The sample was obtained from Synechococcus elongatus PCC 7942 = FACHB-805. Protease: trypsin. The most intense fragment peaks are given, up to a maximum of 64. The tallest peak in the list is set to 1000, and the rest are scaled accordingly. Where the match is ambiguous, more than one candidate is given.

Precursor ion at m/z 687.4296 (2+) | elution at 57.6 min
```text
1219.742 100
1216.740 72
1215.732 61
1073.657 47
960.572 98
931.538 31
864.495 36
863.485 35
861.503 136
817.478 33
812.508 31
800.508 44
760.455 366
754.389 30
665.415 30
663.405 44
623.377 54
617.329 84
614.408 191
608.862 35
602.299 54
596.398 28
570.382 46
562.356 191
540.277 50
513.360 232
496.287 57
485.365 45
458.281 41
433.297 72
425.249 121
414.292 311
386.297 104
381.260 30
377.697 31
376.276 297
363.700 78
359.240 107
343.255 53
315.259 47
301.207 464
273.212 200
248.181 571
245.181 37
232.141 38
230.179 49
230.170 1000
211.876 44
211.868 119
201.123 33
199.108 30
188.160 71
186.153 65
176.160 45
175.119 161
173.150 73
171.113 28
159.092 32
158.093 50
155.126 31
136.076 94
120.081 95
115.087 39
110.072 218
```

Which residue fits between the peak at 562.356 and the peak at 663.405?
The two peaks differ by 101.049; this matches threonine (T), residue mass 101.048.

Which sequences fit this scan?
[+229.1629]-AIVTPTWK[+229.1629] - 0.99

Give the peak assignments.
Imm-W: 159.092
cleaved tag: 230.170
a1: 273.212
b1: 301.207
y1: 376.276
a2: 386.297
b2: 414.292
a3: 485.365
b3: 513.360
y2: 562.356
b4-H2O: 596.398
b4: 614.408
y3: 663.405
y4: 760.455
b6: 812.508
y5: 861.503
y6: 960.572
y7: 1073.657

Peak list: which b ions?
b1, b2, b3, b4 and b6.

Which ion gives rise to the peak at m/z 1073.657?
Assignment for m/z 1073.657: y7, i.e. the last 7 residues (IVTPTWK), charge 1+.

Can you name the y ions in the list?
y1, y2, y3, y4, y5, y6 and y7.